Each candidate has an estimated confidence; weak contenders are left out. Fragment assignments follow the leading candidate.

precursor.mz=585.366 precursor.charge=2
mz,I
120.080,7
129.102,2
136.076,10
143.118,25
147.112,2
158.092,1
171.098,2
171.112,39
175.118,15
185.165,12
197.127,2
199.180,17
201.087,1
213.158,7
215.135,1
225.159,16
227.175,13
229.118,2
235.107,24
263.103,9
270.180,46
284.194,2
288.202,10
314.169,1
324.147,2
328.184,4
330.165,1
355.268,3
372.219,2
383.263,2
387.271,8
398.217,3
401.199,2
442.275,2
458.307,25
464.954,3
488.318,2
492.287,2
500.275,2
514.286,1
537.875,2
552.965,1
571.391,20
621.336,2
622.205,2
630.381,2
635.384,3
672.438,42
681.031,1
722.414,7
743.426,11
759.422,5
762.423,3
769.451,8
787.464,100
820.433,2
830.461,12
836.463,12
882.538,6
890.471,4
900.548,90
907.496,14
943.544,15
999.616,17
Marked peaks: 175.118 = y1+ | 288.202 = y2+ | 387.271 = y3+ | 458.307 = y4+ | 571.391 = y5+ | 672.438 = y6+ | 787.464 = y7+ | 900.548 = y8+ | 999.616 = y9+ | 171.112 = b2+ | 270.180 = b3+ | 383.263 = b4+ | 158.092 = y1-NH3+ | 769.451 = y7-H2O+ | 143.118 = a2+ | 355.268 = a4+ | 185.165 = int. LV-CO | 213.158 = int. LV | 229.118 = int. LD | 284.194 = int. LAV | 328.184 = int. VLD | 330.165 = int. LDT | 401.199 = int. DTLA
Interpretation: GLVLDTLAVIR, probability 0.99
Chemical formula: C53H96N14O15; Theoretical neutral mass: 1168.7180 Da; Backbone bonds with an ion: 9 of 10; Source protein: RING finger and SPRY domain-containing protein 1 (RSPRY1, Q96DX4); Taxon: Homo sapiens; Precursor neutral mass: 1168.717 Da; Order taken from the database: G1-L2

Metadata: The sample derives from Homo sapiens. Fragmentation mode: HCD.